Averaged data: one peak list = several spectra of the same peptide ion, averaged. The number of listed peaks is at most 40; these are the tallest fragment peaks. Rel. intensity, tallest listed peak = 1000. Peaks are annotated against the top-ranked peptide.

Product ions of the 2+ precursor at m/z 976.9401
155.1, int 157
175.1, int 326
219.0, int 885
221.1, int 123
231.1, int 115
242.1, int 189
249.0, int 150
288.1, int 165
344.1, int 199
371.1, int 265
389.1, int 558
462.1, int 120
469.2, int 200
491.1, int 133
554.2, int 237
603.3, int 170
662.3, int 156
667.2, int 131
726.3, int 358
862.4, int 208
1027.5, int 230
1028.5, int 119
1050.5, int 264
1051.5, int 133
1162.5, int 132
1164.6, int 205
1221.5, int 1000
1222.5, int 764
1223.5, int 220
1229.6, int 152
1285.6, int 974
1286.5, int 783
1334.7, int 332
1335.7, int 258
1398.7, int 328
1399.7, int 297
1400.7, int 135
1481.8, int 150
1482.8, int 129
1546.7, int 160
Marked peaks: {"175.1": "y_1", "469.2": "y_3", "726.3": "y_5", "1027.5": "y_8", "1229.6": "y_10", "1286.5": "y_11", "1399.7": "y_12", "1546.7": "y_13", "219.0": "b_2", "554.2": "b_5", "667.2": "b_6", "288.1": "b_3-H2O", "389.1": "b_4-H2O", "1028.5": "y_8 iso1", "1400.7": "y_12 iso1"}
Matches:
1) M(ox)ASTFIGN(deam)STSIQEM(ox)FR [very likely]
2) M(ox)ASTFIGNSTSIQ(deam)EM(ox)FR [long shot]
The doubt is over which residue is modified.
Modified residues: oxidation on M1, deamidation on N8 and oxidation on M15; Calculated mass: 1951.8656 Da; Share of listed intensity explained: 41%; Backbone bonds with an ion: 9 of 16; Order not fixed by the main ion series: M1-A2, S3-T4, N8-S9, T10-I12, Q13-E14, M15-F16

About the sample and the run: The sample material stems from Zea mays. Note that fragmentation was by HCD. Low-resolution MS/MS; allow 0.5 m/z on fragment masses.